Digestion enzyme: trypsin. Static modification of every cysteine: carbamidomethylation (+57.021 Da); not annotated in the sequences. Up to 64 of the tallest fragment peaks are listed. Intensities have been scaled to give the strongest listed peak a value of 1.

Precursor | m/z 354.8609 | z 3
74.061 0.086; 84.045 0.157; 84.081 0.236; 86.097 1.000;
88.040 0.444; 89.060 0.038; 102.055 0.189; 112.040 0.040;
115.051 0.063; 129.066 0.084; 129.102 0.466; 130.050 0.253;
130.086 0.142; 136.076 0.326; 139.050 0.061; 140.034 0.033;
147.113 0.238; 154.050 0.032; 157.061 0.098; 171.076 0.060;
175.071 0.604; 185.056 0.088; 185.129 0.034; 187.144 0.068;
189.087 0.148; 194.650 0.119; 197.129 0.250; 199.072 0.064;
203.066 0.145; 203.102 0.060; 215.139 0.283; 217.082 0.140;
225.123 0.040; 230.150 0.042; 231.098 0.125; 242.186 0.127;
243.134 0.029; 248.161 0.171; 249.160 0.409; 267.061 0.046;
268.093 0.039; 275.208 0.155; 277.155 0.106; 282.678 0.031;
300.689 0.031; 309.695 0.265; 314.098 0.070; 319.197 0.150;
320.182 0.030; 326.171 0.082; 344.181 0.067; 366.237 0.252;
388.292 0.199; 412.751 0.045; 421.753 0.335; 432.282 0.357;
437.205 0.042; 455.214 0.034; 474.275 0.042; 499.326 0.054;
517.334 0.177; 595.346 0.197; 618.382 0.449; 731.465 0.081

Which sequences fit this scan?
DSEITELKK
Assignment confidence: 99%
Close rivals: nothing close

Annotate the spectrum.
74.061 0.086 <y1(2+)>; 84.045 0.157 <Imm-E-H2O>; 84.081 0.236 <Imm-K-NH3>; 86.097 1.000 <Imm-L/I>;
88.040 0.444 <a1>; 89.060 0.038 <?>; 102.055 0.189 <Imm-E>; 112.040 0.040 <?>;
115.051 0.063 <?>; 129.066 0.084 <?>; 129.102 0.466 <y1-H2O>; 130.050 0.253 <?>;
130.086 0.142 <y1-NH3>; 136.076 0.326 <?>; 139.050 0.061 <?>; 140.034 0.033 <?>;
147.113 0.238 <y1>; 154.050 0.032 <?>; 157.061 0.098 <?>; 171.076 0.060 <?>;
175.071 0.604 <a2>; 185.056 0.088 <b2-H2O>; 185.129 0.034 <?>; 187.144 0.068 <IT-CO internal>;
189.087 0.148 <SE-CO internal>; 194.650 0.119 <y3(2+)>; 197.129 0.250 <IT-H2O internal>; 199.072 0.064 <SE-H2O internal>;
203.066 0.145 <b2>; 203.102 0.060 <TE-CO internal>; 215.139 0.283 <IT internal>; 217.082 0.140 <SE internal>;
225.123 0.040 <EI-H2O internal>; 230.150 0.042 <?>; 231.098 0.125 <TE internal>; 242.186 0.127 <LK internal>;
243.134 0.029 <EI internal>; 248.161 0.171 <?>; 249.160 0.409 <?>; 267.061 0.046 <?>;
268.093 0.039 <?>; 275.208 0.155 <y2>; 277.155 0.106 <?>; 282.678 0.031 <?>;
300.689 0.031 <y5-H2O(2+)>; 309.695 0.265 <y5(2+)>; 314.098 0.070 <b3-H2O>; 319.197 0.150 <?>;
320.182 0.030 <?>; 326.171 0.082 <EIT-H2O internal>; 344.181 0.067 <EIT internal>; 366.237 0.252 <y6(2+)>;
388.292 0.199 <y3>; 412.751 0.045 <?>; 421.753 0.335 <y7-H2O(2+)>; 432.282 0.357 <?>;
437.205 0.042 <?>; 455.214 0.034 <?>; 474.275 0.042 <y8(2+)>; 499.326 0.054 <y4-H2O>;
517.334 0.177 <y4>; 595.346 0.197 <?>; 618.382 0.449 <y5>; 731.465 0.081 <y6>

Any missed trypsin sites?
The sequence shows 1: after K8.

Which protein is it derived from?
Hemolysin (B0X41_04830, A0AB36KBG7, Helicobacter pylori), residues 15 to 23; it is shared, with other genes numbering 17.

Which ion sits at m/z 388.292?
m/z 388.292 = y3; the last 3 residues (LKK), charge 1+.

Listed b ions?
b2.